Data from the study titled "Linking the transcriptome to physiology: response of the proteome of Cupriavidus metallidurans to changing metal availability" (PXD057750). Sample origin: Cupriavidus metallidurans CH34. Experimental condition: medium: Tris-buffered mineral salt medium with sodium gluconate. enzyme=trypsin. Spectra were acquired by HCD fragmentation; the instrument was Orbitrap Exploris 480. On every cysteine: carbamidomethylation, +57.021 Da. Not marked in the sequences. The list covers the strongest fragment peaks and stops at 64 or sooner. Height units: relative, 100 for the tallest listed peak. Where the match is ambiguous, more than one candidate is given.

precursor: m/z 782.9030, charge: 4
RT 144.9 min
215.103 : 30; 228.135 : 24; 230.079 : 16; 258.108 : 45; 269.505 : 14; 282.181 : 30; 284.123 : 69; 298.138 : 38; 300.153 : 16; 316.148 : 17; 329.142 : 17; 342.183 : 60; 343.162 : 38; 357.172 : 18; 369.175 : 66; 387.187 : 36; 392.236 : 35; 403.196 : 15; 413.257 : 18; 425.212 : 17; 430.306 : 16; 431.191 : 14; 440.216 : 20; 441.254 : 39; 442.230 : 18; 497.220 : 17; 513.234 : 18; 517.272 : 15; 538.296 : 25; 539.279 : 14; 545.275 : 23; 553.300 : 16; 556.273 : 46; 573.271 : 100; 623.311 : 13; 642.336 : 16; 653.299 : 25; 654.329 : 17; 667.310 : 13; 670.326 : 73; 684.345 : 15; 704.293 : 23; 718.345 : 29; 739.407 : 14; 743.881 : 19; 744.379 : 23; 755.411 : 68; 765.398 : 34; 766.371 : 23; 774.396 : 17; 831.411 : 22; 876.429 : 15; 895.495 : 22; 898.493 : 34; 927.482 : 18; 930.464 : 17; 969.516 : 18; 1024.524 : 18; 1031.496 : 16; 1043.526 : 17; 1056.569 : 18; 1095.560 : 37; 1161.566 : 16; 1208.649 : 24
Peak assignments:
430.31 y4
392.24 y8^2
898.49 y9 +D
1056.57 y11 +SA
743.88 y15^2
215.10 b2 +DV
316.15 b3 +T
387.19 b4 +A
298.14 b3-18
369.18 b4-18
553.30 b6-18
1043.53 p^3
744.38 y15^2 iso1
Plausible peptides:
#1 DVTAIAGPASEGM[+15.9949]LVTLPADFSADPANAALVK (prob. 0.90)
Theoretical neutral mass: 3127.5747 Da
Precursor error: +2.6 ppm
Explained intensity: 21%
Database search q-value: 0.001
From protein: Leucine/isoleucine/valine transporter subunit, periplasmic-binding component of ABC superfamily (livK1, Q1LKG9)
Position in protein: 261-292
Neutral mass: 3127.583 Da